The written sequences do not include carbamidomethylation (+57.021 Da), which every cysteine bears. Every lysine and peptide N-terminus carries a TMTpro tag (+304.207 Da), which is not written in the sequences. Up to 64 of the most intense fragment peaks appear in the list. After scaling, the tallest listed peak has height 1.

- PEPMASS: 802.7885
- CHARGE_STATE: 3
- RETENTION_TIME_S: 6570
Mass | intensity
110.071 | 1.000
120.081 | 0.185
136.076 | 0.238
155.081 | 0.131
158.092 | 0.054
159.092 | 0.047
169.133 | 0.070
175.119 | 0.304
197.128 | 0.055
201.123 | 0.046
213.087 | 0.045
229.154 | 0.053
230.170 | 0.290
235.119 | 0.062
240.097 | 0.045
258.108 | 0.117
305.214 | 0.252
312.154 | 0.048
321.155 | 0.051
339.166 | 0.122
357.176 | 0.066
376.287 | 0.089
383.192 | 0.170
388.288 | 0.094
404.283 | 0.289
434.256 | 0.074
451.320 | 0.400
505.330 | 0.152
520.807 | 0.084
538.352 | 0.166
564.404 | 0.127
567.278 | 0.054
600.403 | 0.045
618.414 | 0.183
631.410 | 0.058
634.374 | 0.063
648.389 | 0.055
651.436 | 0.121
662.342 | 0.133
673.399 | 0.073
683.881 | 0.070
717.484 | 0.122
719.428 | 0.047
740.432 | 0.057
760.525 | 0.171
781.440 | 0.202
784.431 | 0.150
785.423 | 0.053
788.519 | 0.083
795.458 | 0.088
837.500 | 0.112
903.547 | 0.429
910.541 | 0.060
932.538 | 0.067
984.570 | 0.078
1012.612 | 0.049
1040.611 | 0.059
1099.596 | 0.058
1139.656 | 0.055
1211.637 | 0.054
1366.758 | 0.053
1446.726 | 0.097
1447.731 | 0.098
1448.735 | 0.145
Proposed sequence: VTIVADHPGIDFGELSK
Chance of being right: 0.99
Mods: only the fixed ones | Precursor error: -0.6 ppm | From protein: HMG domain-containing protein 4 (HMGXB4, Q9UGU5) | Residues: 423-439 | Order taken from the database: P8-I10, G13-E14
Matched peaks: y1 451.320 | y2 538.352 | y3 651.436 | y5 837.500 | y6 984.570 | y7 1099.596 | y10 1366.758 | y10++ 683.881 | b1 404.283 | b2 505.330 | b3 618.414 | b4 717.484 | b5 788.519 | b6 903.547 | b7 1040.611 | b7++ 520.807 | b3-H2O 600.403 | a1 376.287 | a5 760.525 | a7 1012.612 | int. PG 155.081 | int. LS 201.123 | int. HP 235.119 | int. PGID 383.192 | imm. H 110.071 | imm. F 120.081 | whole tag 305.214

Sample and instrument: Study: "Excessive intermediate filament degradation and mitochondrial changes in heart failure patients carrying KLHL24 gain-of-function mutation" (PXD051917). The sample under study is from Homo sapiens. Proteolysis was carried out with trypsin. Setup: Orbitrap Exploris 480, HCD.